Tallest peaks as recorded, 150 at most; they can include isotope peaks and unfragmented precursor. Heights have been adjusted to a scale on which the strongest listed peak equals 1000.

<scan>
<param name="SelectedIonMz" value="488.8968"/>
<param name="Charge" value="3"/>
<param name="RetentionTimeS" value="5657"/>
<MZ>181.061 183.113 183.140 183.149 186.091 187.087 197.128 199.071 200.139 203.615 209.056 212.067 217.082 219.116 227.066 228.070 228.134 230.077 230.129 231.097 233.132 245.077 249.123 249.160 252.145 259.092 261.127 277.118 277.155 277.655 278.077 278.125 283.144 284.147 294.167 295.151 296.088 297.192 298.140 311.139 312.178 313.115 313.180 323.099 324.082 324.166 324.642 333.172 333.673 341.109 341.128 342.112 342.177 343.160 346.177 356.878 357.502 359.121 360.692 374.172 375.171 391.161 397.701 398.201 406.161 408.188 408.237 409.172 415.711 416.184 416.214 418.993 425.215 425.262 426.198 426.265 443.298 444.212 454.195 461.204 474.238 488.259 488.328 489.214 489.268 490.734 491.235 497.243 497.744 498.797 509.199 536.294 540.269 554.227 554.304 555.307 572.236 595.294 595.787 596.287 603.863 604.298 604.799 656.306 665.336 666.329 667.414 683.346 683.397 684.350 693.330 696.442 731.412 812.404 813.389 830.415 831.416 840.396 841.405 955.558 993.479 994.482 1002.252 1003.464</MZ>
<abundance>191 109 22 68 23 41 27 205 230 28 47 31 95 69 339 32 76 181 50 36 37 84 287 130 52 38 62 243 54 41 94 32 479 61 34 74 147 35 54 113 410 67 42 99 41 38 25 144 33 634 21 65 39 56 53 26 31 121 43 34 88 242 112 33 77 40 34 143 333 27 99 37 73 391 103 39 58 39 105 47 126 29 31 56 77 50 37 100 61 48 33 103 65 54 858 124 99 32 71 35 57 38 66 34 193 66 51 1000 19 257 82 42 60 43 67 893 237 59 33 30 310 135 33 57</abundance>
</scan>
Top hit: EDNLYFEEIHR
Est. probability: 0.99
Not ruled out: nothing close
Modified residues: none | Chemical formula: C65H93N17O22 | Monoisotopic mass: 1463.6681 Da | Error: +0.3 ppm | Share of listed intensity explained: 68% | Bond coverage: 8 of 10 | Observed mass: 1463.669 Da
Assigned peaks:
200.14  internal NL-CO
217.08  a2
227.07  b2-H2O
228.07  b2-H2O isotope
228.13  internal NL
230.08  internal DN
231.10  internal EE-CO
245.08  b2
249.12  internal FE-CO
249.16  internal LY-CO
259.09  internal EE
277.12  internal FE
277.16  internal LY
283.14  internal YF-CO
284.15  internal YF-CO isotope
294.17  y2-H2O
295.15  y2-NH3
311.14  internal YF
312.18  y2
313.18  y2 isotope
333.17  y5-H2O++
333.67  y5-H2O++ isotope
341.11  b3-H2O
342.11  b3-H2O isotope
342.18  y5++
343.16  internal DNL
359.12  b3
406.16  internal FEE
408.24  y3-NH3
415.71  y6++
416.21  y6++ isotope
425.26  y3
426.27  y3 isotope
454.20  b4-H2O
497.24  y7++
497.74  y7++ isotope
536.29  y4-H2O
554.30  y4
555.31  y4 isotope
665.34  y5-H2O
683.35  y5
684.35  y5 isotope
812.40  y6-H2O
813.39  y6-NH3
830.42  y6
831.42  y6 isotope
993.48  y7
994.48  y7 isotope

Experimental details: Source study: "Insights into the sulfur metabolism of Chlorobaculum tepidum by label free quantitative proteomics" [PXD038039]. The sample was sourced from Chlorobaculum tepidum TLS. Proteolysis was carried out with trypsin. Fragmentation | HCD.